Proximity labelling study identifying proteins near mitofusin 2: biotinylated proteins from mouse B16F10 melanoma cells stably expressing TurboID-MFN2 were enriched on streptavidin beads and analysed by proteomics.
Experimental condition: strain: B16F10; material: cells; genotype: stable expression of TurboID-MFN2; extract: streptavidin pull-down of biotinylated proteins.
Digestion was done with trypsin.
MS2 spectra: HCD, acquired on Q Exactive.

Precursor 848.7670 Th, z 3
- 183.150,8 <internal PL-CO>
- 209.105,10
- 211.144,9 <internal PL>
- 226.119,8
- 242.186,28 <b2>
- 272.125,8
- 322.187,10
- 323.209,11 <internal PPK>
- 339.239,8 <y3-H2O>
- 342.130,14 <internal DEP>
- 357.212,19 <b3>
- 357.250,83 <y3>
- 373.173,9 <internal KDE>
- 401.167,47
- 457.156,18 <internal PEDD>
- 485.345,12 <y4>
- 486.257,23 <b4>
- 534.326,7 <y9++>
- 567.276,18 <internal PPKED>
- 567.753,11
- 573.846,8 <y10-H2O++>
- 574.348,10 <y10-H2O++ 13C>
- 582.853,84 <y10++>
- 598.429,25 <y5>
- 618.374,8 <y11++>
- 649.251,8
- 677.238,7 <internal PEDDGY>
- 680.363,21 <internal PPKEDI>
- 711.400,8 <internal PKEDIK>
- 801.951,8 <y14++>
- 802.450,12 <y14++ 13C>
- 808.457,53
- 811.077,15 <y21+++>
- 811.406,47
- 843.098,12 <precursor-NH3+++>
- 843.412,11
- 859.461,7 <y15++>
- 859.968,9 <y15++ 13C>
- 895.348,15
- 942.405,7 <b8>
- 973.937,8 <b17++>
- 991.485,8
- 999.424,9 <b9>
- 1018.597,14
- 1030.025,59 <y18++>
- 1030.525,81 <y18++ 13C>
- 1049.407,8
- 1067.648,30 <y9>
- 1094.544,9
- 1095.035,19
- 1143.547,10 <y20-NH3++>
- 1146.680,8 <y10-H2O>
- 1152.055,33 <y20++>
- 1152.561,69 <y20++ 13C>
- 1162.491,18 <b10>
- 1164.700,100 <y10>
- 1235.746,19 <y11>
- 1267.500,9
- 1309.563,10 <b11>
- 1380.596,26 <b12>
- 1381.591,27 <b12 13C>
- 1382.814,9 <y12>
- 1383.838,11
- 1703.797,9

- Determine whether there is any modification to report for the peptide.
  No, nothing to report.

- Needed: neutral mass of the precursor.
  M = (m/z − 1.00728) × 3 = 2543.279 Da.

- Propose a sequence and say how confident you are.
  IKDEPEDDGYFAPPKEDIKPLK
Conf.: 99%